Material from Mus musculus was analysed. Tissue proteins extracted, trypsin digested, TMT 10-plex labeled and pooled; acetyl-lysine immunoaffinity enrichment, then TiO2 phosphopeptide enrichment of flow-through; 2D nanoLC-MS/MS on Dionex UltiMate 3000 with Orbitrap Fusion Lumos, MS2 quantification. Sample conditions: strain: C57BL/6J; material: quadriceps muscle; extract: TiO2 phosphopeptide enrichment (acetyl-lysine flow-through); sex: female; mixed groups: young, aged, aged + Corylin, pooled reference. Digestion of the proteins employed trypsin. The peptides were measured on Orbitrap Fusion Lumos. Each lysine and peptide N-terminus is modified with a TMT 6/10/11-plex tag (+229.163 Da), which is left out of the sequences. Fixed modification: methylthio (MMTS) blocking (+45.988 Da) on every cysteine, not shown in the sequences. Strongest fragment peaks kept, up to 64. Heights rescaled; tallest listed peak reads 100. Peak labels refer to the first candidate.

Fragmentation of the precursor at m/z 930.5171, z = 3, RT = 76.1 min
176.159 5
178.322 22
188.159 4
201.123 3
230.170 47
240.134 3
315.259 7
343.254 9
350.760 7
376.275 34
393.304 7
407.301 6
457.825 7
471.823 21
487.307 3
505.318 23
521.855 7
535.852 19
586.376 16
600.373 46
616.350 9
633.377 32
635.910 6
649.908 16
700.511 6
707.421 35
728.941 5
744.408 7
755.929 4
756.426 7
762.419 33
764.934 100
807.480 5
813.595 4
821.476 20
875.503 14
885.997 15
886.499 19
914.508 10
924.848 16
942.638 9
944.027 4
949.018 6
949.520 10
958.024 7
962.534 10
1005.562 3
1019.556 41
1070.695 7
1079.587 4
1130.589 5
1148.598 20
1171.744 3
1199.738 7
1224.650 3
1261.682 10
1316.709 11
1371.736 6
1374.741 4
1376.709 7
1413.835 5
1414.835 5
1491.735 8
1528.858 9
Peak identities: 376.275: y1 +K, 505.318: y2 +E, 633.377: y3 +Q, 762.419: y4 +E, 875.503: y5 +L, 962.534: y6 +S, 1019.556: y7 +G, 1148.598: y8 +E, 1261.682: y9 +L, 1376.709: y10 +D, 1491.735: y11 +D, 343.254: b1 +I, 700.511: b2 +K, 350.760: b2^2, 813.595: b3 +L, 407.301: b3^2, 942.638: b4 +E, 471.823: b4^2, 1070.695: b5 +Q, 535.852: b5^2, 1199.738: b6 +Q[+0.9840], 600.373: b6^2, 649.908: b7^2 +V, 1413.835: b8 +D, 707.421: b8^2, 1528.858: b9 +D, 764.934: b9^2, 821.476: b10^2 +L, 885.997: b11^2 +E, 914.508: b12^2 +G, 958.024: b13^2 +S, 487.307: y2-H2O, 616.350: y3-NH3, 744.408: y4-H2O, 1130.589: y8-H2O, 755.929: b9-H2O^2, 756.426: b9-NH3^2, 949.018: b13-H2O^2, 949.520: b13-NH3^2, 1005.562: b14-H2O^2, 315.259: a1, 1171.744: a6, 924.848: parent-NH3^3, 201.123: internal-SL, 230.170: cleaved tag, 886.499: b11^2 13C, 1414.835: b8 13C
Candidate: IKLEQQ[+0.9840]VDDLEGSLEQEK (confidence 99%)
Modified residues: deamidation on Q6
Matched intensity: 86%
Bonds covered: 17 of 17
Stretches of unproven order: none